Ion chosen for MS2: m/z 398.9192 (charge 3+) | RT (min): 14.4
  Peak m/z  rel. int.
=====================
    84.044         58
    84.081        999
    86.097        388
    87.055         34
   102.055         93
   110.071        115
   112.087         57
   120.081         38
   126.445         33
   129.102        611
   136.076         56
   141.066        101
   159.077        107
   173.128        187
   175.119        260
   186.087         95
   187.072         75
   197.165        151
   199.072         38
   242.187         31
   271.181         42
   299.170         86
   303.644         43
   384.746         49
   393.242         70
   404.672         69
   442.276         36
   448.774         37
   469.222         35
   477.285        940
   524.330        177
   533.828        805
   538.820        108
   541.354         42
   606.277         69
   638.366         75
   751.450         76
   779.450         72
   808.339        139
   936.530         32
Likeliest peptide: KIGQLNPLRR
Assignment confidence: 99%
Calculated mass: 1193.7357 Da
Bonds covered: 7 of 9
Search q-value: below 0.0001
Protein: Uncharacterized protein (SMACR_04100, A0A8S8ZIG9)
Observed mass: 1193.736 Da
Assignments: 175.12 is y1, 541.35 is y4, 271.18 is y4^2+, 384.75 is y6^2+, 448.77 is y7^2+, 477.29 is y8^2+, 533.83 is y9^2+, 242.19 is b2, 751.45 is b7, 524.33 is y4-17, 936.53 is y8-17, 393.24 is p-17^3+, 186.09 is internal GQ, 299.17 is internal IGQ, 84.04 is immonium Q-17, 84.08 is immonium K-17, 86.10 is immonium L/I, 87.06 is immonium N, 112.09 is immonium R-17

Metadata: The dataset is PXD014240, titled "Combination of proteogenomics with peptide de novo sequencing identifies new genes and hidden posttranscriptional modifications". The sample comes from Sordaria macrospora. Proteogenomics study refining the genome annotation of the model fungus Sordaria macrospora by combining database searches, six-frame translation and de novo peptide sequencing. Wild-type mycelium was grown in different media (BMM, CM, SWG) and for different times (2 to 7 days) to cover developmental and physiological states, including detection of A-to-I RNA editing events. The enzyme used for digestion was trypsin.